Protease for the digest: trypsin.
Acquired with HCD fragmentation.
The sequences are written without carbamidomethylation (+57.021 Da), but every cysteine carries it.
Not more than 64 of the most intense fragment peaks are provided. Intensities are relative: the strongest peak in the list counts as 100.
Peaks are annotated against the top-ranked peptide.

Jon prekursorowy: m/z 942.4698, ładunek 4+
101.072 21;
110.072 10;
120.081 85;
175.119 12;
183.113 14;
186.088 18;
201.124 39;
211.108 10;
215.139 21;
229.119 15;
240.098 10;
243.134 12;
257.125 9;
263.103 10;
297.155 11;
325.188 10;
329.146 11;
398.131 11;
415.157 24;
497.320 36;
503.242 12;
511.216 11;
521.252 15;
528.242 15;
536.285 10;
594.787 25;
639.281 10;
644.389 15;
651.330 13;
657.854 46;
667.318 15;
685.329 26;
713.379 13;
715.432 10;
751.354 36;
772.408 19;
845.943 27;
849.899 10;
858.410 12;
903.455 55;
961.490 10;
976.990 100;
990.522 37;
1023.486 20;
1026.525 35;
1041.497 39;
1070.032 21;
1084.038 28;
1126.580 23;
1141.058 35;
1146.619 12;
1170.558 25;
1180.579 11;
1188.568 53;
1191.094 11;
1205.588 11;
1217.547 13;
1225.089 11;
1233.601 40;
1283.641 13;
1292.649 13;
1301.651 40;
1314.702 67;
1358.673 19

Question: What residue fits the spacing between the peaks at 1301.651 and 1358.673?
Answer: The step is 57.022; glycine (G) has residue mass 57.021 and matches it.

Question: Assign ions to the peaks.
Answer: 101.072 imm. Q | 120.081 imm. F | 186.088 int. AN | 201.124 a2 | 211.108 b2-H2O | 229.119 b2 | 263.103 int. FD | 297.155 int. QPA | 325.188 int. PAGV | 329.146 int. NDV | 415.157 int. GQND | 497.320 y4 | 511.216 b5-H2O | 521.252 b10(2+) | 594.787 b11(2+) | 644.389 y5 | 651.330 b12(2+) | 657.854 y13(2+) | 667.318 b6-H2O | 685.329 b6 | 715.432 y6 | 772.408 y15(2+) | 845.943 y16(2+) | 849.899 b16-NH3(2+) | 858.410 b16(2+) | 903.455 y17(2+) | 976.990 y18(2+) | 990.522 y9 | 1023.486 b10-H2O | 1026.525 y19(2+) | 1041.497 b10 | 1084.038 y20(2+) | 1141.058 y21(2+) | 1146.619 y11 | 1170.558 b11-H2O | 1188.568 b11 | 1225.089 y23-NH3(2+) | 1233.601 y23(2+) | 1283.641 b12-H2O | 1301.651 b12 | 1314.702 y13 | 1358.673 b13

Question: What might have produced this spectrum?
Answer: EVDANRPSTAFLGQNDVFDFTQPAGVSGMAFPRPK
ID confidence: firm, 99%
Runners-up: none in contention

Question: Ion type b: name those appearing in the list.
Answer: b2, b6, b10, b11, b12, b13 and b16.

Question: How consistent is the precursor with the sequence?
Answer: Expected m/z 942.4625; deviation +7.7 ppm.